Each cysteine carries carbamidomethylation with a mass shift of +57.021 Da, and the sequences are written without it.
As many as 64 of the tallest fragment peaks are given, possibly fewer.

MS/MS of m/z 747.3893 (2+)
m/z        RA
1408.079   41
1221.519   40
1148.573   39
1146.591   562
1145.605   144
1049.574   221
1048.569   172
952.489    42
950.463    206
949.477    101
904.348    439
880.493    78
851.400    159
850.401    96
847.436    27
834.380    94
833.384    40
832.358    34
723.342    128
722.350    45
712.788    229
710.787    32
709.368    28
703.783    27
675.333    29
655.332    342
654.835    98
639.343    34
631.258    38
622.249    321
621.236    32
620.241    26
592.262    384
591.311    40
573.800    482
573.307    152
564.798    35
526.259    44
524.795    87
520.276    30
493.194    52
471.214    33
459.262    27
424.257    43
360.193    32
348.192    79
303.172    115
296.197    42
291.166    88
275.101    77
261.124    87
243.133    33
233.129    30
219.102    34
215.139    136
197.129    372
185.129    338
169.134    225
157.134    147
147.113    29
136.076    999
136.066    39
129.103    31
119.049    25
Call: IAYPVVQ(+0.98)MATQSGK
Probability correct: 99%
Mass error: +3.0 ppm; Intensity explained: 57%; Protein match: E3 ubiquitin-protein ligase MYLIP (MYLIP, Q8WY64); Position in protein: 222-235; Protein's organism: Homo sapiens
Fragment assignments: 129.103 [y1-18], 136.076 [immonium Y], 147.113 [y1], 157.134 [a2], 169.134 [int(PV-28)], 185.129 [b2], 197.129 [int(PV)], 233.129 [int(YP-28)], 261.124 [int(YP)], 291.166 [y3], 296.197 [int(PVV)], 348.192 [b3], 360.193 [int(YPV)], 459.262 [int(YPVV)], 520.276 [y5], 564.798 [y11-18^2+], 573.307 [y6-18], 573.800 [y11^2+], 591.311 [y6], 655.332 [y12^2+], 722.350 [y7], 833.384 [y8-18], 834.380 [y8-17], 851.400 [y8], 950.463 [y9], 1146.591 [y11]

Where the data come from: The sample under study is from Homo sapiens. Cleaved with trypsin. Fragmentation mode: HCD.